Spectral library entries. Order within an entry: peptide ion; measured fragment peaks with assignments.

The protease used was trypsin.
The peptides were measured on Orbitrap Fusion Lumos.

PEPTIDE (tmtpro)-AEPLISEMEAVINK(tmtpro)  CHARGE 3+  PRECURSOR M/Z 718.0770
-----
    m/z:183.1121 intensity:35 assignment:int(IS-H2O)
    m/z:199.0707 intensity:45 assignment:int(SE-H2O)
    m/z:201.0861 intensity:25 assignment:int(EA)
    m/z:201.1227 intensity:12 assignment:int(IS)
    m/z:217.0813 intensity:99 assignment:int(SE)
    m/z:226.8177 intensity:82
    m/z:232.1766 intensity:24
    m/z:233.0947 intensity:29 assignment:int(EM-CO)
    m/z:233.1796 intensity:27
    m/z:243.0793 intensity:36 assignment:int(EM-H2O)
    m/z:261.0896 intensity:196 assignment:int(EM)
    m/z:301.6761 intensity:165
    m/z:305.2134 intensity:76 assignment:intact tag
    m/z:312.1546 intensity:38
    m/z:332.1265 intensity:76 assignment:int(MEA)
    m/z:348.1214 intensity:53 assignment:int(SEM)
    m/z:358.2180 intensity:160
    m/z:376.2506 intensity:64 assignment:b1
    m/z:388.2869 intensity:95
    m/z:390.1315 intensity:32 assignment:int(EME)
    m/z:393.2487 intensity:40
    m/z:414.2581 intensity:30
    m/z:414.7599 intensity:633
    m/z:448.7693 intensity:31
    m/z:449.2707 intensity:521
    m/z:451.3186 intensity:304 assignment:y1
    m/z:458.2759 intensity:197
    m/z:477.1635 intensity:91 assignment:int(SEME)
    m/z:505.2928 intensity:395 assignment:b2
    m/z:513.7917 intensity:455
    m/z:522.7966 intensity:123
    m/z:548.3347 intensity:81 assignment:y2-NH3
    m/z:564.3600 intensity:48
    m/z:565.3613 intensity:793 assignment:y2
    m/z:576.3304 intensity:74
    m/z:588.3168 intensity:95
    m/z:602.3448 intensity:69 assignment:b3
    m/z:643.8344 intensity:21
    m/z:652.8381 intensity:32
    m/z:661.4199 intensity:60 assignment:y3-NH3
    m/z:677.4423 intensity:40
    m/z:678.4450 intensity:649 assignment:y3
    m/z:687.4343 intensity:62 assignment:a4
    m/z:689.4125 intensity:18
    m/z:697.4211 intensity:29 assignment:b4-H2O
    m/z:714.4284 intensity:58
    m/z:715.4290 intensity:1000 assignment:b4
    m/z:760.4905 intensity:16 assignment:y4-NH3
    m/z:777.5136 intensity:192 assignment:y4
    m/z:800.3824 intensity:21
    m/z:800.5183 intensity:57 assignment:a5
    m/z:827.5143 intensity:32
    m/z:828.5126 intensity:623 assignment:b5
    m/z:831.5290 intensity:14 assignment:y5-NH3
    m/z:848.5498 intensity:102 assignment:y5
    m/z:897.5330 intensity:151 assignment:b6-H2O
    m/z:915.5439 intensity:145 assignment:b6
    m/z:977.5959 intensity:48 assignment:y6
    m/z:1016.5938 intensity:20 assignment:a7
    m/z:1026.5764 intensity:67 assignment:b7-H2O
    m/z:1043.5913 intensity:16
    m/z:1044.5858 intensity:343 assignment:b7
    m/z:1108.6271 intensity:18 assignment:y7
    m/z:1175.6295 intensity:36 assignment:b8
    m/z:1304.6685 intensity:42 assignment:b9
    m/z:1375.7084 intensity:29 assignment:b10
-----
Chance of being right: 0.99

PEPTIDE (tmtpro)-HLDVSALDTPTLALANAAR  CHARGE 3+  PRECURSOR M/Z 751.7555
-----
    m/z:171.1125 intensity:39 assignment:int(TP-CO)
    m/z:175.1183 intensity:80 assignment:y1
    m/z:181.0965 intensity:62 assignment:int(TP-H2O)
    m/z:199.1073 intensity:57 assignment:int(TP)
    m/z:207.6421 intensity:18
    m/z:217.0812 intensity:58 assignment:int(DT)
    m/z:221.6395 intensity:52 assignment:b1^2
    m/z:226.8214 intensity:226
    m/z:229.1174 intensity:31 assignment:int(LD)
    m/z:278.1815 intensity:59 assignment:b2^2
    m/z:282.1440 intensity:20
    m/z:284.1227 intensity:18
    m/z:294.1803 intensity:33 assignment:int(PTL-H2O)
    m/z:312.1911 intensity:37 assignment:int(PTL)
    m/z:335.6948 intensity:1000 assignment:b3^2
    m/z:362.2261 intensity:83
    m/z:371.2315 intensity:226
    m/z:383.2270 intensity:58 assignment:int(PTLA)
    m/z:385.2289 intensity:437 assignment:b4^2
    m/z:387.1869 intensity:30 assignment:int(SALD)
    m/z:419.7396 intensity:943 assignment:b5-H2O^2
    m/z:428.7447 intensity:495 assignment:b5^2
    m/z:431.2350 intensity:71 assignment:y4
    m/z:442.2719 intensity:269 assignment:b1
    m/z:455.2581 intensity:559 assignment:b6-H2O^2
    m/z:464.2631 intensity:311 assignment:b6^2
    m/z:502.2715 intensity:190 assignment:y5
    m/z:520.8041 intensity:47 assignment:b7^2
    m/z:529.7967 intensity:28
    m/z:555.3563 intensity:145 assignment:b2
    m/z:578.3179 intensity:195 assignment:b8^2
    m/z:598.3281 intensity:24 assignment:y6-NH3
    m/z:615.3550 intensity:215 assignment:y6
    m/z:619.8380 intensity:48 assignment:b9-H2O^2
    m/z:628.8417 intensity:85 assignment:b9^2
    m/z:670.3821 intensity:337 assignment:b3
    m/z:670.4525 intensity:21
    m/z:686.3922 intensity:406 assignment:y7
    m/z:709.8796 intensity:20
    m/z:719.3885 intensity:29
    m/z:741.4547 intensity:34 assignment:a4
    m/z:745.2938 intensity:15
    m/z:769.4504 intensity:168 assignment:b4
    m/z:799.4759 intensity:252 assignment:y8
    m/z:828.4908 intensity:16 assignment:a5
    m/z:838.4711 intensity:60 assignment:b5-H2O
    m/z:856.4814 intensity:116 assignment:b5
    m/z:899.5226 intensity:28 assignment:a6
    m/z:900.5237 intensity:201 assignment:y9
    m/z:909.5078 intensity:68 assignment:b6-H2O
    m/z:927.5190 intensity:164 assignment:b6
    m/z:980.5571 intensity:53 assignment:y10-NH3
    m/z:997.5759 intensity:870 assignment:y10
    m/z:1012.6071 intensity:21 assignment:a7
    m/z:1040.5997 intensity:85 assignment:b7
    m/z:1054.5967 intensity:56
    m/z:1081.6261 intensity:12
    m/z:1098.6213 intensity:196 assignment:y11
    m/z:1155.6305 intensity:116 assignment:b8
    m/z:1155.8981 intensity:12
    m/z:1169.6219 intensity:30
    m/z:1195.6407 intensity:59 assignment:y12-H2O
    m/z:1212.6682 intensity:11
    m/z:1213.6504 intensity:243 assignment:y12
    m/z:1228.6864 intensity:15 assignment:a9
    m/z:1238.6664 intensity:37 assignment:b9-H2O
    m/z:1256.6846 intensity:37 assignment:b9
    m/z:1308.7253 intensity:30 assignment:y13-H2O
    m/z:1326.7302 intensity:65 assignment:y13
    m/z:1342.7188 intensity:17
    m/z:1379.7620 intensity:12 assignment:y14-H2O
    m/z:1397.7761 intensity:25 assignment:y14
    m/z:1726.7527 intensity:12
-----
Chance of being right: 0.99